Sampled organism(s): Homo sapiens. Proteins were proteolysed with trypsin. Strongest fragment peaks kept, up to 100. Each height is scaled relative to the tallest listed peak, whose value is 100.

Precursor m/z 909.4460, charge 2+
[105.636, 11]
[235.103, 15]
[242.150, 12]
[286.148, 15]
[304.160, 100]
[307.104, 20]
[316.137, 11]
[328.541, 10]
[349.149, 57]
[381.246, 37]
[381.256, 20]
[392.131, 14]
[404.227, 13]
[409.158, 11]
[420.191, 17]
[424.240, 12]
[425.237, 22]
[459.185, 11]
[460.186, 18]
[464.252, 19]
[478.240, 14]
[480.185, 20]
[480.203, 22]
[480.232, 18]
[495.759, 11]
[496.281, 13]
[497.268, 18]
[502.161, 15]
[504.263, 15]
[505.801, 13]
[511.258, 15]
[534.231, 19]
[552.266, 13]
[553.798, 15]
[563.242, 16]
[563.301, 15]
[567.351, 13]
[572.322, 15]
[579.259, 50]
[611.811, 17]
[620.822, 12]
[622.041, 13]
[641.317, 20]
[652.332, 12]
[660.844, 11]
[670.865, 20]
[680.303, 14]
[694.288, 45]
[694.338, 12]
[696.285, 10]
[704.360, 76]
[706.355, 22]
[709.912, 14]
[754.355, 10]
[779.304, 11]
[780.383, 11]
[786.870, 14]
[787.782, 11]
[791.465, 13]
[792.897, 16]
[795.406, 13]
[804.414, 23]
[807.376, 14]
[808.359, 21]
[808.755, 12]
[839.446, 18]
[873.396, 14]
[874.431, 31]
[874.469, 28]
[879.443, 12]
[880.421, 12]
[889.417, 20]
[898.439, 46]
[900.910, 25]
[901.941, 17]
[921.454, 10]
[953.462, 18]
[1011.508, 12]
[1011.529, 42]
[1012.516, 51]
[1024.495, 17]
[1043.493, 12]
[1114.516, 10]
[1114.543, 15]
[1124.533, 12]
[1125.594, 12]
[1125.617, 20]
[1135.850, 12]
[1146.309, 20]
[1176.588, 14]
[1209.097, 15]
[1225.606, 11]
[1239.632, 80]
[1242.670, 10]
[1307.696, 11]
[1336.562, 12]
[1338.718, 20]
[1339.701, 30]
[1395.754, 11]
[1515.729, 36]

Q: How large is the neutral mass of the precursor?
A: 1816.877 Da, from (m/z − 1.00728) × 2.

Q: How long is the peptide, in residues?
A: Length: 15 residues.

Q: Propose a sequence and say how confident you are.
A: AYNMVDIIH(+57.02)SVVDER [0.90]

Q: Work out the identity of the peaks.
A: 304.160 = y2 | 1239.632 = y10 | 704.360 = y6 | 349.149 = b3 | 579.259 = b5 | 898.439 = y7 | 694.288 = b6 | 1011.529 = y8 | 480.185 = b4 | 1338.718 = y11 | 460.186 = NMVD internal | 497.268 = y8-H2O++ | 611.811 = y10-NH3++ | 1114.543 = b9 | 235.103 = b2 | 286.148 = y2-H2O | 553.798 = y9-H2O++ | 807.376 = b7 | 880.421 = y7-H2O | 409.158 = YNM internal | 660.844 = y11-H2O++